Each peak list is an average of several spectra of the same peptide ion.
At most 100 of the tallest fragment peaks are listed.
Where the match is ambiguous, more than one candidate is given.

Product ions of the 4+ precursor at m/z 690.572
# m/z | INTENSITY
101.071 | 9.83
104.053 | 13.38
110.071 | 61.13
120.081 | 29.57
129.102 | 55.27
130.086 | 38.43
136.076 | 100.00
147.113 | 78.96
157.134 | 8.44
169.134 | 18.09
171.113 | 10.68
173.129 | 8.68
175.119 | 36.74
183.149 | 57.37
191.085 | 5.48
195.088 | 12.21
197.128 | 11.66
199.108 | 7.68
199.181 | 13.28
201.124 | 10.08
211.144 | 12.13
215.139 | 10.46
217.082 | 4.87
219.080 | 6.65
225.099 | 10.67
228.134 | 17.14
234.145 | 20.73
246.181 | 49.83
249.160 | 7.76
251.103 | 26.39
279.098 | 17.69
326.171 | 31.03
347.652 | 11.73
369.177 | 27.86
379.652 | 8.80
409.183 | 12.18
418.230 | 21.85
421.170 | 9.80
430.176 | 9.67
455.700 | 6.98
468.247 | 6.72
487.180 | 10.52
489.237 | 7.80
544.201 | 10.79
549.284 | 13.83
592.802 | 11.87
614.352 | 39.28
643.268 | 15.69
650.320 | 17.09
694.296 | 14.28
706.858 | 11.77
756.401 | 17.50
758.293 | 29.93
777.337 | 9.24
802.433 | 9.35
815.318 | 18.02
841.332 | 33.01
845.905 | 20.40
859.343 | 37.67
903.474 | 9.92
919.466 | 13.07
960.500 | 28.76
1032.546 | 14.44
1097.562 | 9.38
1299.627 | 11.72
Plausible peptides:
  M[+15.9949]AMHGVDTPIDYLN[+0.9840]SHGTSTPVGDVK, 0.80
  MAM[+15.9949]HGVDTPIDYLN[+0.9840]SHGTSTPVGDVK, 0.20
Source protein: 3-oxoacyl-[acyl-carrier-protein] synthase 1 (fabB, P0A953)
Position in protein: 283-308
Explained peaks for the first candidate: immonium Y at 136.076; y1 at 147.113; immonium H at 110.071; PI-CO internal at 183.149; y1-H2O at 129.102; y2 at 246.181; y6 at 614.352; y1-NH3 at 130.086; b8 at 859.343; b8-H2O at 841.332; PID internal at 326.171; b7 at 758.293; y10 at 960.500; PVGD internal at 369.177; DY-CO internal at 251.103; y4 at 418.230; y16++ at 845.905; PV-CO internal at 169.134; DY internal at 279.098; y13++ at 650.320; b6 at 643.268; b7-CH4SO at 694.296; y11++ at 549.284; immonium M at 104.053; HG internal at 195.088; HGVD internal at 409.183; PI internal at 211.144; y12++ at 592.802; y14++ at 706.858; y13 at 1299.627; PV internal at 197.128; b5 at 544.201; TP-CO internal at 171.113; SH internal at 225.099; b4 at 487.180; y9 at 903.474; b8-H2O++ at 421.170; b8++ at 430.176; y11 at 1097.562; y8 at 802.433; b7++ at 379.652; PIDY internal at 489.237; TP internal at 199.108; PVGDV internal at 468.247; b2 at 219.080; a2 at 191.085; DT internal at 217.082

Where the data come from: Taxon: Escherichia coli. Fragmentation | HCD.